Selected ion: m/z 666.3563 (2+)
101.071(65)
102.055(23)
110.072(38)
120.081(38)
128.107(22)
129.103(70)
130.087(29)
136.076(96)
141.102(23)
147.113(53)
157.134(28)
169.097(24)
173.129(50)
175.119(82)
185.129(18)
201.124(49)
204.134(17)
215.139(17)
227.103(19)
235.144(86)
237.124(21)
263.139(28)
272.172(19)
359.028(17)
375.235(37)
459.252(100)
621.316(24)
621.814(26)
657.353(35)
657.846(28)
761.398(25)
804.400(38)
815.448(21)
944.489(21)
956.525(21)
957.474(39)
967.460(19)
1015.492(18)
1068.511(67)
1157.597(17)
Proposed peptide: SLVDRWAELSR
Est. probability: 99%
Formula: C58H94N18O18 | Monoisotopic mass: 1330.6993 Da | Matched intensity: 34% | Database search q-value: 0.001 | Neutral mass: 1330.698 Da
Interpreted peaks:
  459.25 y7^2
  175.12 y1
  173.13 a2
  201.12 b2
  957.47 b8
  375.24 y3
  657.35 prec-18^2
  657.85 prec-17^2
  761.40 y6
  102.06 immonium E
  1015.49 y8-17
  1157.60 b10

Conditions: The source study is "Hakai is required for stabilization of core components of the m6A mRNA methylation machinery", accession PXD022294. Sampled organism(s): Drosophila melanogaster. Proteins were proteolysed with trypsin. Precursors were fragmented using HCD; instrument: Q Exactive Plus.